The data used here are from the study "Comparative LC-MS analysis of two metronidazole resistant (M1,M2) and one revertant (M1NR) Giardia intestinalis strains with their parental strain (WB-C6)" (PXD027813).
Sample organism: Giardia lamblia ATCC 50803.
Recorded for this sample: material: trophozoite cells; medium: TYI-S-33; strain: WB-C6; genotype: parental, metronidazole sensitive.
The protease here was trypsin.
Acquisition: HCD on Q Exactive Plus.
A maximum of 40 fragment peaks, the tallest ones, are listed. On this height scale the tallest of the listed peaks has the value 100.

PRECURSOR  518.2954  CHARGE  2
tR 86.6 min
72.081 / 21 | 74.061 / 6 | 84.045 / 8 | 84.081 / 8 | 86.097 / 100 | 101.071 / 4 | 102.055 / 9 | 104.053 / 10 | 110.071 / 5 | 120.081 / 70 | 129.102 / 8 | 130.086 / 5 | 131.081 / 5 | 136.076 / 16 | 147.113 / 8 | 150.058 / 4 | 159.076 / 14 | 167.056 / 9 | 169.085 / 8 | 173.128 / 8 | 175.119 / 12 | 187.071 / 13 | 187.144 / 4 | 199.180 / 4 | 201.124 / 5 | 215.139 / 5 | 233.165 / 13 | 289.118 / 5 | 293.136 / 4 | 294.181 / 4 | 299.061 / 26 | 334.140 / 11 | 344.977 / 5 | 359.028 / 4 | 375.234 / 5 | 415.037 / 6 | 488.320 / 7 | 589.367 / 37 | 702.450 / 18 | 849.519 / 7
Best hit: DAFITLLSR [0.99]
Modifications: none; Molecular formula: C47H78N12O14; Precursor error: +0.2 ppm; Intensity explained: 62%; Bonds covered: 6 of 8; Precursor neutral mass: 1034.576 Da; Order not shown by the fragments: D1-A2, L7-S8
Assignments: 74.06 T immonium, 86.10 L/I immonium, 120.08 F immonium, 159.08 a2+, 173.13 internal-LS-CO, 175.12 y1+, 187.07 b2+, 187.14 internal-IT-CO, 201.12 internal-LS, 215.14 internal-IT, 334.14 b3+, 375.23 y3+, 488.32 y4+, 589.37 y5+, 702.45 y6+, 849.52 y7+